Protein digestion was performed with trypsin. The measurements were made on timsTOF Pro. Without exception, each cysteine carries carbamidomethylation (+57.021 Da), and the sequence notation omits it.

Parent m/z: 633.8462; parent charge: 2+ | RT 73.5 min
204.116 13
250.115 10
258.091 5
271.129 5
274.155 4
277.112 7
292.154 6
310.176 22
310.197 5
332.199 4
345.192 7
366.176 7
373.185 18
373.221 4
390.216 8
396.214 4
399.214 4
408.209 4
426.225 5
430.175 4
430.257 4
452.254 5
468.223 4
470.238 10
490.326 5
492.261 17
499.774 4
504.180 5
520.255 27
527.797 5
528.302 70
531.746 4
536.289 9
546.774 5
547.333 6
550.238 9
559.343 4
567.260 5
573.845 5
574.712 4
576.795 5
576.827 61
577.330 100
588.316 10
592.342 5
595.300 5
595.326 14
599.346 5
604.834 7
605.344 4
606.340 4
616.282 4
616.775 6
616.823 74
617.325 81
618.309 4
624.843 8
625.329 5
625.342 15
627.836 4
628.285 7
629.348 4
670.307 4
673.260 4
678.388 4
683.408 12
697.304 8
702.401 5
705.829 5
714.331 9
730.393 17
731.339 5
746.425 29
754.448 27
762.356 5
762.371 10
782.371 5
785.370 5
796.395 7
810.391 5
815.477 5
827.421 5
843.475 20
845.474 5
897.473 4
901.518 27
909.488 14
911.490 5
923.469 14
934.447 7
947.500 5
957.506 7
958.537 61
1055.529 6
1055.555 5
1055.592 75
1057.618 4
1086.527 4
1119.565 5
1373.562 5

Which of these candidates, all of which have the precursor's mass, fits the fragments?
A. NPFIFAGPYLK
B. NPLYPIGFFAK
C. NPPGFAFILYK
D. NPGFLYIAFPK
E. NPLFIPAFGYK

Final answer: C, NPPGFAFILYK. Match counts for b and y ions: 4 for A, 3 for B, 11 for C, 3 for D and 5 for E.

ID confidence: very high, 99%
Assigned peaks: y9 = 1055.592 | y9^2 = 528.302 | y10^2 = 576.827 | y8 = 958.537 | y7 = 901.518 | y6 = 754.448 | PGFAF internal = 520.255 | y2 = 310.176 | PGFA internal = 373.185 | y5 = 683.408 | PPGFA internal = 470.238 | b7-NH3 = 714.331 | precursor-H2O^2 = 624.843 | b4 = 366.176 | b9 = 957.506 | precursor-NH3^2 = 625.329 | b7 = 731.339 | b8-NH3 = 827.421 | b6-NH3 = 567.260